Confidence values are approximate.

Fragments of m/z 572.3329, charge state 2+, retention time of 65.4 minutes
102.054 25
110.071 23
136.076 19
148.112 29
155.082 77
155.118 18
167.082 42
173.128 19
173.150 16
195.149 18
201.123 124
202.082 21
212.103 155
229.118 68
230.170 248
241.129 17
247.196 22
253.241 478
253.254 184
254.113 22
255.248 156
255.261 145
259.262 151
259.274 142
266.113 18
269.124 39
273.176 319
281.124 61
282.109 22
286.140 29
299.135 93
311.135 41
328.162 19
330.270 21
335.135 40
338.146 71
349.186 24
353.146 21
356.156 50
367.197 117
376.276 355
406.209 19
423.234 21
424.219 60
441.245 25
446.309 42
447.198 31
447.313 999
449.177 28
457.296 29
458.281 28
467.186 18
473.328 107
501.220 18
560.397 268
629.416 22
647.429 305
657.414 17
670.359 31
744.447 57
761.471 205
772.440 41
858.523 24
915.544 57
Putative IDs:
1. VEGPNSIAK[TMT6plex]: almost certain, 99%
Precursor error: +1.2 ppm; Intensity explained: 55%; Source protein: Filamin (MGAL_10B000650, A0A8B6DL76); Protein positions: 1583-1591; Precursor neutral mass: 1142.651 Da
Fragment annotation: 376.276 y1, 447.313 y2, 560.397 y3, 647.429 y4, 761.471 y5, 858.523 y6, 915.544 y7, 458.281 y7++, 229.118 b2, 286.140 b3, 629.416 y4-H2O, 744.447 y5-NH3, 201.123 a2, 155.082 GP internal, 202.082 NS internal, 212.103 PN internal, 269.124 GPN internal, 281.124 PNS-H2O internal, 299.135 PNS internal, 356.156 GPNS internal, 102.054 imm E, 230.170 whole tag

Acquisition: Taxon: Mytilus galloprovincialis. Sample details: material: oocytes; multiplexed conditions: seawater control, DMSO 1.5 M, ethylene glycol 1.5 M, each cryoprotectant with flash freezing or monitored slow freezing; fraction: 2. Enzymatic digestion was performed using trypsin. Measured on LTQ Orbitrap Elite.